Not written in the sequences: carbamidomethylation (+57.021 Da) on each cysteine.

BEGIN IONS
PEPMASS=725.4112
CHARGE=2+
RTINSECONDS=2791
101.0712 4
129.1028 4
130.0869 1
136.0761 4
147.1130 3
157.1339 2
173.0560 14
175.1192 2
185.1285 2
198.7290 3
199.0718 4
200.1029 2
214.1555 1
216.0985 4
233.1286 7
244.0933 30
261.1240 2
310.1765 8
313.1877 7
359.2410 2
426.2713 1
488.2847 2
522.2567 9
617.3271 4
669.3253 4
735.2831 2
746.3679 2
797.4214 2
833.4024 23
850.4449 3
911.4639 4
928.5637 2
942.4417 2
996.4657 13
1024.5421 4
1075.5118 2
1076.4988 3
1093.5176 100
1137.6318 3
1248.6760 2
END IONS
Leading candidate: IAQILNKFPDYK
Posterior probability: 0.99
Monoisotopic mass: 1448.8028 Da
Matched intensity: 22%
Stretches of unproven order: I1-A2, P9-D10
Labelled peaks: 147.1130 [y1], 310.1765 [y2], 522.2567 [y4], 669.3253 [y5], 797.4214 [y6], 911.4639 [y7], 1024.5421 [y8], 1137.6318 [y9], 185.1285 [b2], 313.1877 [b3], 426.2713 [b4], 928.5637 [b8], 129.1028 [y1-H2O], 130.0869 [y1-NH3], 157.1339 [a2], 101.0712 [imm(Q)], 136.0761 [imm(Y)]

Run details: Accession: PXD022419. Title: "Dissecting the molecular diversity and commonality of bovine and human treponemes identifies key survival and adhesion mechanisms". Sample conditions: organism: Treponema phagedenis; material: cell pellet. enzyme=trypsin. For these measurements the instrument was Q Exactive.